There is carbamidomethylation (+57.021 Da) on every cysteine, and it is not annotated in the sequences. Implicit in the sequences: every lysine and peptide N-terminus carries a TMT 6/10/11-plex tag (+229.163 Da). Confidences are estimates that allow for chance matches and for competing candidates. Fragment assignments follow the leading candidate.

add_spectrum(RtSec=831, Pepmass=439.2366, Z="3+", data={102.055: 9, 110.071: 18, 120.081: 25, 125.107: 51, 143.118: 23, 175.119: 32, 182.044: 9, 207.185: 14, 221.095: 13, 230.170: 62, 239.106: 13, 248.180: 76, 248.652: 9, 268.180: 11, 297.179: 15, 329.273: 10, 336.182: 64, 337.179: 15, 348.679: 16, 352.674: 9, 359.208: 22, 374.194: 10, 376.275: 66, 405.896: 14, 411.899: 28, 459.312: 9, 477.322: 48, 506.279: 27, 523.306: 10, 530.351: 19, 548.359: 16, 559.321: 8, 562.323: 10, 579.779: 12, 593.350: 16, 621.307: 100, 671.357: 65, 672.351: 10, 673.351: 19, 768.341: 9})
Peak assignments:
621.31 → b3+
376.28 → y1+
230.17 → whole tag
477.32 → y2+
506.28 → b2+
120.08 → imm. F
359.21 → b1+
530.35 → y3-H2O+
548.36 → y3+
459.31 → y2-H2O+
102.06 → imm. E
768.34 → b4+
Assignment: EFDM[+15.9949]ATK
Probability: 99%
Lower-ranked matches: -
PTMs: oxidation on M4
Elemental formula: C52[13C]8H96N10[15N]2O18S
Precursor error: -1.2 ppm
Bonds covered: 6 of 6
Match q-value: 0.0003
Measured neutral mass: 1314.688 Da
Order not shown by the fragments: none

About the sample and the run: The biological source of the sample is Qipengyuania flava. Experimental condition: strain: 21-3; genome: CP032228; material: cells; genotype: wild type; medium: 2216E marine broth in artificial seawater. Protein cleavage by trypsin. The spectra come from Q Exactive Plus, and fragmentation was by HCD.